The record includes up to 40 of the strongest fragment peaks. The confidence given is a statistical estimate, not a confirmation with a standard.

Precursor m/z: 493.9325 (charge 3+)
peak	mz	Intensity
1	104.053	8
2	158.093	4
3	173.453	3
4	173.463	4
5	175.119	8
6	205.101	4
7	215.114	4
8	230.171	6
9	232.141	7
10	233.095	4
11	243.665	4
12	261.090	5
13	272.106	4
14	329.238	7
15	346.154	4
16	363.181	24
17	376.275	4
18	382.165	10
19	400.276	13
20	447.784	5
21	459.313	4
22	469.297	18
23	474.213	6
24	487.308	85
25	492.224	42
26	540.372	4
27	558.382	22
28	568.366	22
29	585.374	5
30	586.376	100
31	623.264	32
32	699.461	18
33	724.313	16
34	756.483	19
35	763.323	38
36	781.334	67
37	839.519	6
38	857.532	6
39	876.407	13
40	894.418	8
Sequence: (tmt)-VASVLGTMEMGR, high, 99%
Theoretical neutral mass: 1478.7788 Da
Bonds covered: 11 of 11
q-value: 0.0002
Protein: Aflatoxin B1 aldehyde reductase member 2 (AKR7A2, O43488)
Residues: 38-49
Taxon: Homo sapiens
Residues the ladder does not order: none
Fragment assignments: 586.376 [b4], 487.308 [b3], 781.334 [y7], 492.224 [y4], 763.323 [y7-H2O], 623.264 [y5], 363.181 [y3], 568.366 [b4-H2O], 558.382 [a4], 756.483 [b6], 469.297 [b3-H2O], 699.461 [b5], 724.313 [y6], 400.276 [b2], 876.407 [y8-H2O], 382.165 [y7-H2O^2], 894.418 [y8], 104.053 [immonium M], 175.119 [y1], 329.238 [b1], 232.141 [y2], 839.519 [b7-H2O], 857.532 [b7], 474.213 [y4-H2O], 230.171 [intact tag], 261.090 [int(ME)], 346.154 [y3-NH3], 459.313 [a3], 233.095 [int(TM)], 215.114 [y2-NH3], 158.093 [y1-NH3], 205.101 [int(TM-CO)]

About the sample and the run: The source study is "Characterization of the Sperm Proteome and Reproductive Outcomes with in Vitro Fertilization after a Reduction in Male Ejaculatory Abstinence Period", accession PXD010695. Sample source (organism): Homo sapiens. Conditions of this sample: material: sperm from semen; clinical group: normal. The proteins were cleaved with trypsin. Measured on Orbitrap Fusion (HCD).